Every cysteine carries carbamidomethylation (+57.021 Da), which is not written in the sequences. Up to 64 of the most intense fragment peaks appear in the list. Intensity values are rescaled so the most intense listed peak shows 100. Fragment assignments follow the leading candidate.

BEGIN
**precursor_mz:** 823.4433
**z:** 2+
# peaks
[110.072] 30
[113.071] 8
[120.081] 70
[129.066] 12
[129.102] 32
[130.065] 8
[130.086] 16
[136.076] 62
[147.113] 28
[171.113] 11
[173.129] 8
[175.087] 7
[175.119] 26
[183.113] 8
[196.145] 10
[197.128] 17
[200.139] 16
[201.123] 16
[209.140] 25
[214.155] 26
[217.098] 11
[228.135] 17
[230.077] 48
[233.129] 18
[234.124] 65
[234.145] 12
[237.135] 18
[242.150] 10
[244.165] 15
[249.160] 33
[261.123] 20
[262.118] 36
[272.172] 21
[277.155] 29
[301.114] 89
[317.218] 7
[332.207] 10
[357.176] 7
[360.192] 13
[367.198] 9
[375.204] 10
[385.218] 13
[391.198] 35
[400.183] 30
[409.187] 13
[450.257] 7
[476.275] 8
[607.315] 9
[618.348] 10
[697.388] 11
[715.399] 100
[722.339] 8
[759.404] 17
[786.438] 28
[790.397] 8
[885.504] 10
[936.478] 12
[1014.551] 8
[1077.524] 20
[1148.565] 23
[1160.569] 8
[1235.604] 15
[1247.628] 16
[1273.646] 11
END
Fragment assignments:
y1-H2O: 129.10
y1-NH3: 130.09
immonium Y: 136.08
y1: 147.11
a2: 249.16
b2: 277.16
internal QEV: 357.18
internal PPAT: 367.20
b3: 391.20
y4: 450.26
y6: 618.35
y7-H2O: 697.39
y7: 715.40
y8: 786.44
y9: 885.50
y10: 1014.55
ID: YLNLQEVAPPATTTK
Confidence in the match: secure, 99%
Explained intensity: 32%; Bond coverage: 9 of 14; Organism: Spodoptera frugiperda; Precursor neutral mass: 1644.872 Da

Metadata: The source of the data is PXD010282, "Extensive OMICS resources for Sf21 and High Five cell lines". Species listed for the study: Spodoptera frugiperda and Trichoplusia ni. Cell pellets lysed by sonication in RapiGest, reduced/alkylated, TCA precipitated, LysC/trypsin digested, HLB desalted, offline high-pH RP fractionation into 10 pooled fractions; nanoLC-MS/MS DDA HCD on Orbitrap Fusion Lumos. Sample details: strain: Sf21; material: cells; extract: tryptic peptides, high pH reversed-phase prefractionated; method: MaxQuant Andromeda peak list, HCD FTMS. Digest: trypsin. Fragment m/z values are singly charged equivalents where a charge could be assigned, and as recorded otherwise.